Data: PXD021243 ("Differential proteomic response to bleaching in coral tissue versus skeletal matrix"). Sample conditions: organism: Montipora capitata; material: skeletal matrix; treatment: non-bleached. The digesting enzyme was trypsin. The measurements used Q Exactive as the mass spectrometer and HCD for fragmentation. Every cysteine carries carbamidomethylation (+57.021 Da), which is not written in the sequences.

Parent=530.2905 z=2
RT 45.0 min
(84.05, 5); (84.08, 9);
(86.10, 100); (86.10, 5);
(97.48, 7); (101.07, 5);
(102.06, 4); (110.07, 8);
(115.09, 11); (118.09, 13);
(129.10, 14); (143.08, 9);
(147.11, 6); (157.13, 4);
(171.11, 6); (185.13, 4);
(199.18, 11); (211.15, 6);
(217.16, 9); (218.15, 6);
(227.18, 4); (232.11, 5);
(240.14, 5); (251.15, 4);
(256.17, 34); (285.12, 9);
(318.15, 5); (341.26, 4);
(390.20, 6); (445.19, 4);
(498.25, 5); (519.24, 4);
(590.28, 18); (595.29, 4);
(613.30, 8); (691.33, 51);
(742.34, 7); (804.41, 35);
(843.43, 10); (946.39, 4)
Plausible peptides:
* AAIITAEGDAK (99%)
Modifications: none | Monoisotopic mass: 1058.5608 Da | Precursor error: +5.3 ppm | Bond coverage: 8 of 10 | Neutral mass: 1058.566 Da | Order not fixed by the main ion series: G8-D9
Fragment assignments: 147.11 is y1+, 218.15 is y2+, 390.20 is y4+, 519.24 is y5+, 590.28 is y6+, 691.33 is y7+, 804.41 is y8+, 143.08 is b2+, 256.17 is b3+, 129.10 is y1-H2O+, 115.09 is a2+, 157.13 is internal AI-CO, 185.13 is internal AI, 199.18 is internal II-CO, 227.18 is internal II, 84.05 is immonium E-H2O, 84.08 is immonium K-NH3, 86.10 is immonium L/I, 102.06 is immonium E